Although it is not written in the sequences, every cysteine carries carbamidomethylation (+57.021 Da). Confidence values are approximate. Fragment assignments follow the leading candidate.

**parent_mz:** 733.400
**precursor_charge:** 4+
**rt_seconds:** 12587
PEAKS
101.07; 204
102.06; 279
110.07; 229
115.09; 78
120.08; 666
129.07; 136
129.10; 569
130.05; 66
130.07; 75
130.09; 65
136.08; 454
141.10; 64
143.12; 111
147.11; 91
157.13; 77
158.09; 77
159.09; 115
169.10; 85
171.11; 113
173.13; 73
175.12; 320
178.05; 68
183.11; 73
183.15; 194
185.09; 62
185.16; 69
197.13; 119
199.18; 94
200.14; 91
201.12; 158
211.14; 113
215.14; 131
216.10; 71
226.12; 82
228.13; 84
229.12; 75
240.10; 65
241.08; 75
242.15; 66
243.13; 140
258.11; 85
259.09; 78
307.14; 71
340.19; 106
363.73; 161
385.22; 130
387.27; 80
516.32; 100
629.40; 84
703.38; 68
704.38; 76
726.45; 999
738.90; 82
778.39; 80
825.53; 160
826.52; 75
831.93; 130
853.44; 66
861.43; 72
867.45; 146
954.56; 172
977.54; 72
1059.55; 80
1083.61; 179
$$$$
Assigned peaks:
y1: 175.12
y3: 387.27
y4: 516.32
y5: 629.40
y6: 726.45
y6(2+): 363.73
y7: 825.53
y8: 954.56
y9: 1083.61
b3: 385.22
b8: 977.54
b13(2+): 703.38
b14(2+): 738.90
b16(2+): 831.93
b17(2+): 867.45
y1-NH3: 158.09
int GAE-H2O: 240.10
int GAL: 242.15
int GAE: 258.11
int PLE: 340.19
immonium Q: 101.07
immonium E: 102.06
immonium F: 120.08
Top hit: RIDKFGFIVGSQGAEGALEEVPLEVLR with an M+1 precursor
Confidence: highly likely, 90%
Not ruled out: none in contention
Modified residues: none; Formula: C132H213N35O40; Monoisotopic mass: 2928.5709 Da; Intensity explained: 49%; Source protein: TBC1 domain family member 10A (TBC1D10A, Q9BXI6); Residues the ladder does not order: R1-D3, K4-I8, V9-G13, E15-G16, V25-L26

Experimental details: This sample is of Homo sapiens origin. Sample details: material: peripheral blood mononuclear cells; treatment: inflammatory stimulation; extract: nuclear proteins; method: Q Exactive LC-MS/MS. The protein sample was treated with trypsin for digestion. These are HCD spectra.